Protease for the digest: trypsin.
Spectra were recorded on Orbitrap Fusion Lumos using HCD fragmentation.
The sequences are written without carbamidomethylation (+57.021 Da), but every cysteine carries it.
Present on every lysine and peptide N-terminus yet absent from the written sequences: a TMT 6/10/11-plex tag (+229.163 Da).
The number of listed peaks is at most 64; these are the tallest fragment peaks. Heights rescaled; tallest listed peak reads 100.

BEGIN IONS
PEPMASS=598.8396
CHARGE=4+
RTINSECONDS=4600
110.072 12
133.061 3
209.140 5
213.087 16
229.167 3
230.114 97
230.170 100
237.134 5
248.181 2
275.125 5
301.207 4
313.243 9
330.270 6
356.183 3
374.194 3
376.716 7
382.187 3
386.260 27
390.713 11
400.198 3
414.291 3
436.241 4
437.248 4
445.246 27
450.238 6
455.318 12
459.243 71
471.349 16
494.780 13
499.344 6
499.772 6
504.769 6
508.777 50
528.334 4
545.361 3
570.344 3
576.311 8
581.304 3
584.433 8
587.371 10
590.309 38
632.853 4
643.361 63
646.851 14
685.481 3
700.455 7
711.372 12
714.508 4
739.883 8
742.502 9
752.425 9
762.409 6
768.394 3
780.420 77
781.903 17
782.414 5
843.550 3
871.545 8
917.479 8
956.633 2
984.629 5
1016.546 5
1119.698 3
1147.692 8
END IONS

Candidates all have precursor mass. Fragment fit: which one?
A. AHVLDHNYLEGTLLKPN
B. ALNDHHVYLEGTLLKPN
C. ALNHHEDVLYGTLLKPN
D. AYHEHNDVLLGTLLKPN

B
How many b and y ions match? 11 for A, 18 for B, 9 for C and 7 for D.

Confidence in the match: 99%
Fragment assignments: y1+ = 133.061, y2+ = 230.114, y3+ = 587.371, y4+ = 700.455, b1+ = 301.207, b2+ = 414.291, b3+ = 528.334, b4+ = 643.361, b5+ = 780.420, b5++ = 390.713, b6+ = 917.479, b6++ = 459.243, b7+ = 1016.546, b7++ = 508.777, b8++ = 590.309, b9++ = 646.851, b10++ = 711.372, b11++ = 739.883, y2-NH3+ = 213.087, y3-NH3+ = 570.344, b5-H2O+ = 762.409, b6-H2O++ = 450.238, b7-H2O++ = 499.772, b8-H2O++ = 581.304, a5+ = 752.425, int(HV-CO) = 209.140, int(HV) = 237.134, int(HH) = 275.125, int(HHV) = 374.194, int(HVY) = 400.198, int(KP) = 455.318, int(LK) = 471.349, int(LLK) = 584.433, int(TLLK) = 685.481, Imm-H = 110.072, whole tag = 230.170